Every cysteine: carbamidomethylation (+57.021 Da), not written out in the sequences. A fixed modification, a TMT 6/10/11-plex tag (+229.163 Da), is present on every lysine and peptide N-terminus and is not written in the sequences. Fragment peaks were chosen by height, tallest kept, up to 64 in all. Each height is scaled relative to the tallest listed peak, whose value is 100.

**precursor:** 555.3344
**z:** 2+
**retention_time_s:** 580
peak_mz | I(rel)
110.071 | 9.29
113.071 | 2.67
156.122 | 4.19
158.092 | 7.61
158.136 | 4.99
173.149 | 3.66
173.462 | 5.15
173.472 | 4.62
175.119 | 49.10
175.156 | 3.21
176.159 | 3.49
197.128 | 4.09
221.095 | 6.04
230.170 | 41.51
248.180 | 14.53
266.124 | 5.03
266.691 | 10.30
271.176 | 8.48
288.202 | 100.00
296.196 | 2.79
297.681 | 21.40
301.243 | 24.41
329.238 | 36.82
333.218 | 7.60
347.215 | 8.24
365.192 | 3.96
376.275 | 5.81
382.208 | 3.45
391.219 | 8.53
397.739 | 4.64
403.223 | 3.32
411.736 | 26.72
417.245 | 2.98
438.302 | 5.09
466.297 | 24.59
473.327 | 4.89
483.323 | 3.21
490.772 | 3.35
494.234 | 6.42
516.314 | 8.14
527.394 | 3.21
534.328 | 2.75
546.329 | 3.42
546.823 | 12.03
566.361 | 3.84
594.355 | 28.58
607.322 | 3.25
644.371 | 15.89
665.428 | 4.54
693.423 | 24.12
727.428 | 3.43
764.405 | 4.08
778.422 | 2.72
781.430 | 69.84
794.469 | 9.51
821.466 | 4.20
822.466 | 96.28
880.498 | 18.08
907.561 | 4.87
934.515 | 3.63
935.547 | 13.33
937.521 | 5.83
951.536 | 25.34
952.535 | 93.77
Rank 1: VHQVEIR
Probability: 99%
Mods: only the fixed ones | Formula: C46[13C]4H85N14[15N]O13 | Intensity explained: 69% | Protein: Acetyl-CoA carboxylase-like protein (CTHT_0021690, G0S3L5) | Observed mass: 1108.654 Da | Order taken from the database: none
Ion assignments: H immonium at 110.071; y1-NH3 at 158.092; y1 at 175.119; intact tag at 230.170; internal-HQ at 266.124; y2-NH3 at 271.176; y2 at 288.202; a1 at 301.243; b1 at 329.238; b4 2+ at 347.215; internal-HQV at 365.192; y6 2+ at 391.219; b5-NH3 2+ at 403.223; b5 2+ at 411.736; y3 at 417.245; a2 at 438.302; b2 at 466.297; internal-HQVE at 494.234; y4 at 516.314; prec-H2O 2+ at 546.329; prec-NH3 2+ at 546.823; a3 at 566.361; b3 at 594.355; y5 at 644.371; a4 at 665.428; b4 at 693.423; y6-NH3 at 764.405; y6 at 781.430; a5 at 794.469; b5 at 822.466; b6 at 935.547

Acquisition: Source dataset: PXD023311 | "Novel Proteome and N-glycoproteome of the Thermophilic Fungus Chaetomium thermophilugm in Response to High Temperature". The sample material stems from Thermochaetoides thermophila. Sample conditions: strain: CGMCC 3.17990; material: mycelium; medium: CCM medium; time: 3 days growth; temperature: 30, 50 and 55 °C mixed in one TMT set; fraction: 3. Digestion was done with trypsin. Tandem mass spectra were obtained on Q Exactive Plus by means of HCD fragmentation.